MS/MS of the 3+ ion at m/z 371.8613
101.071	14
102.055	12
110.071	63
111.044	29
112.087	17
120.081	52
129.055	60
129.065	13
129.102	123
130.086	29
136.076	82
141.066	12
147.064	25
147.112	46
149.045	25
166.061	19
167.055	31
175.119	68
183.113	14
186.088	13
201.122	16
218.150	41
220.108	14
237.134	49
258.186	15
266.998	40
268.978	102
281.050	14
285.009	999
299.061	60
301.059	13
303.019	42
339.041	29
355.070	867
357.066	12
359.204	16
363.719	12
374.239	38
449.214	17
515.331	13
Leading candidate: VHPN[+0.9840]YGAGVAK
Probability: 0.85
Alternative assignments: anything else (0.15)
Chemical formula: C50H76N14O15; Calculated monoisotopic mass: 1112.5615 Da; Cleavages seen: 5 of 10; Observed mass: 1112.562 Da
What each peak is:
- 147.112: y1
- 218.150: y2
- 374.239: y4
- 237.134: b2
- 449.214: b4
- 129.102: y1-H2O
- 130.086: y1-NH3
- 201.122: y2-NH3
- 110.071: imm(H)
- 136.076: imm(Y)

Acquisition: Protease: trypsin. For these measurements the instrument was Q Exactive HF.